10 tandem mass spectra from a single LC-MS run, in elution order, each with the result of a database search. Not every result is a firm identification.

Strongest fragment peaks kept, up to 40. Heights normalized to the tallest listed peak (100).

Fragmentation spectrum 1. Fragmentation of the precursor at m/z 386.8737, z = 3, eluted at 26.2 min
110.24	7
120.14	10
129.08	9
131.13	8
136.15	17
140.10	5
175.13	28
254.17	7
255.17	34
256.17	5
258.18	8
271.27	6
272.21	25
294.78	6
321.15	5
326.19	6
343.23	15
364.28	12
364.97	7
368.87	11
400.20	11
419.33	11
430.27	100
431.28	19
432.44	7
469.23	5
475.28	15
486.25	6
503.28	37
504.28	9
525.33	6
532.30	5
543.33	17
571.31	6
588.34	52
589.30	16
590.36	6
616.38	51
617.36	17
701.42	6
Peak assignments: 136.15 = b2++, 175.13 = y1, 255.17 = y2-NH3, 271.27 = b2, 272.21 = y2, 326.19 = y3-NH3, 343.23 = y3, 400.20 = b3, 430.27 = y4, 431.28 = y4 13C, 475.28 = a4, 486.25 = b4-NH3, 503.28 = b4, 504.28 = b4 13C, 525.33 = y5-H2O, 543.33 = y5, 616.38 = b5, 617.36 = b5 13C
Proposed peptides:
1. NRECLLSAPR, probable, 90%
Organism: Homo sapiens
Observed mass: 1157.599 Da

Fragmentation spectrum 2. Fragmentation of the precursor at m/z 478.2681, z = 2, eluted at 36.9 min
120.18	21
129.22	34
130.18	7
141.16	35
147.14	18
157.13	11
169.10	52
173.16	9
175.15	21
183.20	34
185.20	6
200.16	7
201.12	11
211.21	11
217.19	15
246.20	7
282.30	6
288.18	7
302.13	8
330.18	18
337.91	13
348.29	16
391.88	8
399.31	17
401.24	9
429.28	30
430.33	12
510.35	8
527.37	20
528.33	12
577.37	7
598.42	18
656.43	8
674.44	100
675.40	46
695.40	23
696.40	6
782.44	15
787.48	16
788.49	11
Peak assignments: 129.22 = y1-H2O, 141.16 = a2, 147.14 = y1, 169.10 = b2, 246.20 = y2, 282.30 = b3, 337.91 = y6++, 577.37 = y5, 656.43 = y6-H2O, 674.44 = y6, 675.40 = y6 13C, 787.48 = y7
Proposed peptides:
1. APIPCEVVK, probable, 90%
Organism: Homo sapiens
Observed mass: 954.522 Da

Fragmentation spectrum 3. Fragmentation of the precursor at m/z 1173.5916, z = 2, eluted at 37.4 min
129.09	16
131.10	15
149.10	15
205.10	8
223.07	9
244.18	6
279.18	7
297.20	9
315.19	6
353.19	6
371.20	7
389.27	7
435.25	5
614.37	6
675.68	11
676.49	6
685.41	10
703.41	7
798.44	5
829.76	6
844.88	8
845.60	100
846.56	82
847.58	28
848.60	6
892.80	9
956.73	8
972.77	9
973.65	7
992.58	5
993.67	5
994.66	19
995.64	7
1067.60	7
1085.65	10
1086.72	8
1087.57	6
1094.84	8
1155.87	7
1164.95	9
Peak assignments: 129.09 = y1-H2O, 131.10 = a2, 244.18 = y2, 389.27 = a6, 614.37 = b9-H2O, 685.41 = b10-H2O, 703.41 = b10, 798.44 = b11-H2O, 845.60 = a12, 956.73 = y22-H2O++, 1067.60 = y12-H2O, 1085.65 = y12, 1086.72 = y12 13C, 1094.84 = y26++
Proposed peptides:
1. ASGSGGGSAALGPSGFGPSGGSGTKLPK, probable, 90%
Elemental formula: C99H160N30O36
Calculated monoisotopic mass: 2345.1612 Da
Explained intensity: 41%
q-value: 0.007
Organism: Homo sapiens
Observed mass: 2345.169 Da
Order not shown by the fragments: A1-S2, G3-A10, L11-F16, G17-L26, P27-K28

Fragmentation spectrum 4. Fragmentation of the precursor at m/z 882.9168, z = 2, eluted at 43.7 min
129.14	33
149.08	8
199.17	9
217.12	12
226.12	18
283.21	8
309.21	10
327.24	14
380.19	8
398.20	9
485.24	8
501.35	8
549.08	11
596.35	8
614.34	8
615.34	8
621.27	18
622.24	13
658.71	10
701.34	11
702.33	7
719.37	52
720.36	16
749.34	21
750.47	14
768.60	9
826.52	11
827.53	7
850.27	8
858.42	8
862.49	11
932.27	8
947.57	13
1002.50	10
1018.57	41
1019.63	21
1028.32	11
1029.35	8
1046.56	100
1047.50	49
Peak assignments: 129.14 = a1, 217.12 = y2-H2O, 621.27 = b5, 622.24 = y6, 701.34 = y7-H2O, 719.37 = y7, 720.36 = y7 13C, 749.34 = b6, 947.57 = b8, 1018.57 = a9, 1046.56 = b9, 1047.50 = b9 13C
Proposed peptides:
1. RFCVDQPTVPQTASES, probable, 90%
Organism: Homo sapiens
Observed mass: 1763.819 Da

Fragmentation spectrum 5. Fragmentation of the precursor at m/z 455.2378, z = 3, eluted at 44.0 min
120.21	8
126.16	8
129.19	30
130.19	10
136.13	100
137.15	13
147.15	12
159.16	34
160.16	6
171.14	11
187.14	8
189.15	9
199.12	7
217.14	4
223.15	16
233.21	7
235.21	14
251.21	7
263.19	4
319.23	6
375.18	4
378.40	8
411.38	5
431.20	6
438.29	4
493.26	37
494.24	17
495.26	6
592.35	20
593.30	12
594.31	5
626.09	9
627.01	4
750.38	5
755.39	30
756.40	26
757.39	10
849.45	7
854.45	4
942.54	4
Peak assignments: 129.19 = y1-H2O, 147.15 = y1, 189.15 = a2, 199.12 = b2-H2O, 217.14 = b2, 626.09 = y11++, 750.38 = y6, 849.45 = y7
Proposed peptides:
1. LCGLKVEVDMEK, probable, 90%
Organism: Homo sapiens
Observed mass: 1362.692 Da

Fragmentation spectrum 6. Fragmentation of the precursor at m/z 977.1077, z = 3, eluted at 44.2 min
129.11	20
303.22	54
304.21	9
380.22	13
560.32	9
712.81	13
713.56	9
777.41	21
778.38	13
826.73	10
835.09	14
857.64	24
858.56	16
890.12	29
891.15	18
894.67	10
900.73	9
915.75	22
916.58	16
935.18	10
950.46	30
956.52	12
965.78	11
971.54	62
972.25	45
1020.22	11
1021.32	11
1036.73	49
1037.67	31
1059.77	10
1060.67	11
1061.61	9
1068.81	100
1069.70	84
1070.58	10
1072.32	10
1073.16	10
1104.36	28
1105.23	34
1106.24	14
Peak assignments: 303.22 = y2, 380.22 = b5-NH3, 712.81 = y18+++, 777.41 = b9-NH3, 778.38 = b9-NH3 13C, 890.12 = y15++, 915.75 = y25+++, 1020.22 = y17++, 1068.81 = y18++, 1104.36 = y19++ or y9-H2O
Proposed peptides:
1. QGPGGPTQAPPYPGMNRTDDM[Oxidation]MVPDQR, unlikely, 30%
2. QGPGGPTQAPPYPGMNRTDDMM[Oxidation]VPDQR, unlikely, 25%
3. QGPGGPTQAPPYPGM[Oxidation]NRTDDMMVPDQR, unlikely, 5%
4. something unlisted, possible, 40%
Localization is not certain.
Observed mass: 2928.301 Da

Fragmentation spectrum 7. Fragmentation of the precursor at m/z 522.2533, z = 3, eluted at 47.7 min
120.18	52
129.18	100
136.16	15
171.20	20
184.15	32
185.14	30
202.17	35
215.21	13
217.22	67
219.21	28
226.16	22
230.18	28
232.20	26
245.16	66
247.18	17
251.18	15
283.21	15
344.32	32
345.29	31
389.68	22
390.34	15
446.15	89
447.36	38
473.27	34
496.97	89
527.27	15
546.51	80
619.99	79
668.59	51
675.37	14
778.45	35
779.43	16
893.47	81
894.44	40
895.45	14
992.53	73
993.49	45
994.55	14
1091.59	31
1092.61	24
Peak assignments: 120.18 = F immonium, 202.17 = a2, 215.21 = y2-NH3, 230.18 = b2, 232.20 = y2, 345.29 = y3, 389.68 = y7++, 446.15 = y12+++ or b8++, 473.27 = y4, 496.97 = y9++, 546.51 = y10++, 619.99 = y11++, 668.59 = y12++, 675.37 = y6, 778.45 = y7, 779.43 = y7 13C, 893.47 = y8, 894.44 = y8 13C, 992.53 = y9, 993.49 = y9 13C, 1091.59 = y10, 1092.61 = y10 13C
Proposed peptides:
1. NDPFVVDCSDKLGR, probable, 90%
Organism: Homo sapiens
Observed mass: 1563.738 Da

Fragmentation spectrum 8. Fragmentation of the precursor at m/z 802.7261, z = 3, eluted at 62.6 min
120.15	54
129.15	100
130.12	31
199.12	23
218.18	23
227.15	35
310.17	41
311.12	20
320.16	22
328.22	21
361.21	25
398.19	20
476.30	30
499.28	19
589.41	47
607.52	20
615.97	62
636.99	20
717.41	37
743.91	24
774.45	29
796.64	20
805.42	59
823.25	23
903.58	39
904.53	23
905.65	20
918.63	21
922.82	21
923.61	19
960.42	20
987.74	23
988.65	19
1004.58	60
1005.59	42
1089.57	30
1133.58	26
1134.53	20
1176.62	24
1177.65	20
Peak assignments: 120.15 = F immonium, 361.21 = y3, 398.19 = b5, 476.30 = y4, 499.28 = b6, 589.41 = y5, 615.97 = y11++, 636.99 = y16+++, 717.41 = y6, 774.45 = b8, 903.58 = y8, 904.53 = y8 13C, 960.42 = b9, 1004.58 = y9, 1005.59 = y9 13C, 1089.57 = b10, 1133.58 = y10, 1134.53 = y10 13C, 1176.62 = b11, 1177.65 = b11 13C
Proposed peptides:
1. DGGPATKFWESPETVSQLDSVR, confident, 99%
Elemental formula: C105H160N28O37
Calculated monoisotopic mass: 2405.1499 Da
Explained intensity: 53%
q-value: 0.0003
Organism: Homo sapiens
Observed mass: 2405.156 Da
Order not shown by the fragments: D1-A5, K7-F8, V15-S16, S20-R22

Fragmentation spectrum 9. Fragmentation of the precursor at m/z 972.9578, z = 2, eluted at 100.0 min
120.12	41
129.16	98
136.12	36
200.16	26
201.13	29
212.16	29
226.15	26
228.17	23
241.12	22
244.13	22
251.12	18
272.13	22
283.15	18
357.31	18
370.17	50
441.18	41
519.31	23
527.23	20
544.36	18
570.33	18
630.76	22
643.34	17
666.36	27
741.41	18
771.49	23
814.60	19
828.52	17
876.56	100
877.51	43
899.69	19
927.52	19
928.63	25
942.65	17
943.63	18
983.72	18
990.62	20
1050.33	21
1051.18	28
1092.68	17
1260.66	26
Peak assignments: 120.12 = F immonium, 129.16 = y1-H2O, 241.12 = b2, 370.17 = b3, 441.18 = b4, 519.31 = y4, 570.33 = b5, 666.36 = y5, 876.56 = y7, 877.51 = y7 13C, 1092.68 = y9, 1260.66 = y11
Proposed peptides:
1. [-17.0265]-QEEAEDPACIPIFWVSK, probable, 90%
Organism: Homo sapiens
Observed mass: 1943.901 Da

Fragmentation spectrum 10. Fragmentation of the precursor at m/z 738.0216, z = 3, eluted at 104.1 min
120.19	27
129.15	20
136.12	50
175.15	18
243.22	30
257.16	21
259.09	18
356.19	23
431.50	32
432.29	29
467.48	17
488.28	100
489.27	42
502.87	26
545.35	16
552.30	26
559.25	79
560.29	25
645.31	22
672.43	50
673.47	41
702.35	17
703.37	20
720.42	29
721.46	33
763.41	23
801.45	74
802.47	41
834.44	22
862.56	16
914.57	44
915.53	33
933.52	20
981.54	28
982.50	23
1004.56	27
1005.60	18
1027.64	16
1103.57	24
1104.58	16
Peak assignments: 120.19 = F immonium, 129.15 = y1-H2O, 502.87 = b9++, 545.35 = b4 or y5-H2O, 763.41 = y7, 834.44 = y8 or y16++, 933.52 = b17++, 981.54 = y9, 982.50 = y9 13C, 1004.56 = b9, 1005.60 = b9 13C
Proposed peptides:
1. [+42.0106]-MEELSSVGEQVFAAECILSK, probable, 90%
Organism: Homo sapiens
Observed mass: 2211.043 Da

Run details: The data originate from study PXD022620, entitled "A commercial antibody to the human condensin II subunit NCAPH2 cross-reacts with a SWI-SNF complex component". The sample analysed here came from Homo sapiens. Recorded for this sample: extract: on-bead tryptic digest of immunoprecipitate; method: Orbitrap Fusion. Proteins were digested with trypsin. Fragmentation was done with HCD. MS2 resolution: low (0.5 m/z tolerance).